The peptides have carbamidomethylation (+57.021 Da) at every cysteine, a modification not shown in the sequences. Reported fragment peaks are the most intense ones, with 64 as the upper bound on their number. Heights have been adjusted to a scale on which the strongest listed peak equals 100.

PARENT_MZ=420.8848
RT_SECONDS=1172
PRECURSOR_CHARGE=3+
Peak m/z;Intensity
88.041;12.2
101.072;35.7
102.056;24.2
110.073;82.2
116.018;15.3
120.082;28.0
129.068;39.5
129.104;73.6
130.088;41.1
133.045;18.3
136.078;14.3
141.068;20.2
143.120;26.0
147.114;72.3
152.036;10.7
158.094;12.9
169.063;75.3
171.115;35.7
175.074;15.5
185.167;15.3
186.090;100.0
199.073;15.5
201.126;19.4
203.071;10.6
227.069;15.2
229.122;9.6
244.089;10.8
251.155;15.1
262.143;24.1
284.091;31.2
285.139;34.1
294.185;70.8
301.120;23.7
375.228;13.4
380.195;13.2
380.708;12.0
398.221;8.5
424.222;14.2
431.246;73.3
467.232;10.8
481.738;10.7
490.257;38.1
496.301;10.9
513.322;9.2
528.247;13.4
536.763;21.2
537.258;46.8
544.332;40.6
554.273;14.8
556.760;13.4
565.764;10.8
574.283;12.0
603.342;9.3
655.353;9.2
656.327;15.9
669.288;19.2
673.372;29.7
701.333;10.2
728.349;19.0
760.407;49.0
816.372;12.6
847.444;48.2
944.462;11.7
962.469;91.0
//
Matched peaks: 88.041 immonium D | 101.072 immonium Q | 102.056 immonium E | 110.073 immonium H | 120.082 immonium F | 129.104 y(1)-H2O+ | 130.088 y(1)-NH3+ | 143.120 a(2)+ | 147.114 y(1)+ | 158.094 internal GQ-CO | 171.115 b(2)+ | 175.074 internal SS | 186.090 internal GQ | 203.071 internal DS | 251.155 internal IH | 285.139 internal HF | 294.185 y(2)+ | 301.120 internal GQD | 380.195 internal EIH | 380.708 y(6)++ | 398.221 internal IHF | 424.222 y(7)++ | 431.246 y(3)+ | 467.232 internal SEIH | 481.738 y(8)++ | 536.763 y(9)-H2O++ | 537.258 y(9)-NH3++ | 544.332 y(4)+ | 565.764 y(10)-NH3++ | 574.283 y(10)++ | 673.372 y(5)+ | 760.407 y(6)+ | 847.444 y(7)+ | 944.462 y(8)-H2O+ | 962.469 y(8)+
Proposed peptide: IGQDSSEIHFK (99%)
Mods: none | Precursor error: +14.2 ppm | Matched intensity: 69% | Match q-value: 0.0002 | Order taken from the database: none

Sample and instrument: In terms of species, the sample is from Homo sapiens. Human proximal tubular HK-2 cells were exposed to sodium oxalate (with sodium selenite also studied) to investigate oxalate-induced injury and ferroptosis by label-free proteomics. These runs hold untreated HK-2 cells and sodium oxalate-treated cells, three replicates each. Sample conditions: strain: HK-2; material: cells; treatment: sodium oxalate. Enzyme used for proteolysis: trypsin. Acquired on Q Exactive with HCD.